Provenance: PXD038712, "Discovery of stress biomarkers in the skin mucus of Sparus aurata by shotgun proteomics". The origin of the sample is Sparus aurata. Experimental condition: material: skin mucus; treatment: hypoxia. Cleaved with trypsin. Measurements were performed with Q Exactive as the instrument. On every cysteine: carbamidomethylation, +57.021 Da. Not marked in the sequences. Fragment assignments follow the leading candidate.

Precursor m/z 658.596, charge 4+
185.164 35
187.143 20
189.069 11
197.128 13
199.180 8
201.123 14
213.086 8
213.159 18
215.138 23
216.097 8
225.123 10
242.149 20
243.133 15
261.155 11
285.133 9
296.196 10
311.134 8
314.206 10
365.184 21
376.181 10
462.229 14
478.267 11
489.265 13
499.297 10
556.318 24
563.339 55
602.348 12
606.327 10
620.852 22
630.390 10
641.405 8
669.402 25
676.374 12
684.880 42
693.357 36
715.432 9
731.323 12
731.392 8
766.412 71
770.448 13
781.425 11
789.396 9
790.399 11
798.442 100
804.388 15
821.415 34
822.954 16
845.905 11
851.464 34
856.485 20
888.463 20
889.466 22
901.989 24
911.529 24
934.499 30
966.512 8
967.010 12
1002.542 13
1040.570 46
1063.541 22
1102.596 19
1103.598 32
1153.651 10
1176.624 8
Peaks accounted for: 189.069 (b2), 462.229 (y4), 563.339 (y10 2+), 620.852 (y11 2+), 676.374 (y12-NH3 2+), 684.880 (y12 2+), 766.412 (y13 2+), 822.954 (y14 2+), 851.464 (y15 2+), 856.485 (y8), 901.989 (y16 2+), 966.512 (y17 2+), 967.010 (y17 2+ isotope)
Peptide candidates:
  GMLQQAAETGLYQDLRPALLGTER (confidence 0.90)
Modifications: none; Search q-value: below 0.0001; Observed mass: 2630.355 Da
Further peaks fit a co-eluting peptide: RTLQGLEIELQSQLSMK (3+), giving 365.184 (y3), 478.267 (y4), 499.297 (b4), 556.318 (b5), 606.327 (y5), 669.402 (b6), 693.357 (y6), 798.442 (b7), 821.415 (y7), 911.529 (b8), 934.499 (y8), 1040.570 (b9), 1063.541 (y9), 1153.651 (b10), 1176.624 (y10)